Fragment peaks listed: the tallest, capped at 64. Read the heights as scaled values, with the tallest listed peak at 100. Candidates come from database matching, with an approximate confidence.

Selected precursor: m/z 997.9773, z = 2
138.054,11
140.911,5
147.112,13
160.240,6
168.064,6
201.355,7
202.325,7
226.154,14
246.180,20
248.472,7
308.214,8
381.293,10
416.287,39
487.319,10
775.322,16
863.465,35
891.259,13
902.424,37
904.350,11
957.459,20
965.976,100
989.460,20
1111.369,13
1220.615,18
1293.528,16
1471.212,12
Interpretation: KPGM(ox)TEDEQFNTNAGIVK (0.90)
Monoisotopic mass: 1993.9415 Da; Precursor error: -0.7 ppm; Intensity explained: 56%; Species: Mytilus edulis; Order not fixed by the main ion series: K1-P2, G3-D7, E8-N11, T12-N13, G15-I16
Matched peaks: 965.976 -> prec-64^2 | 416.287 -> y4 | 989.460 -> prec-17^2 | 246.180 -> y2 | 1220.615 -> y11 | 1293.528 -> b11 | 775.322 -> b7 | 226.154 -> b2 | 147.112 -> y1 | 487.319 -> y5

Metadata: The sample analysed here came from Mytilus edulis. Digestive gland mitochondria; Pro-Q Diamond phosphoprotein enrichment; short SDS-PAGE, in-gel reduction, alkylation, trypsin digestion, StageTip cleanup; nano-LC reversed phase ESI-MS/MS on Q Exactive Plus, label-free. Recorded for this sample: material: digestive gland mitochondria; extract: phosphoprotein enrichment; treatment: hypoxia-reoxygenation (10 min anoxia, 15 min reoxygenation). Enzyme used for proteolysis: trypsin.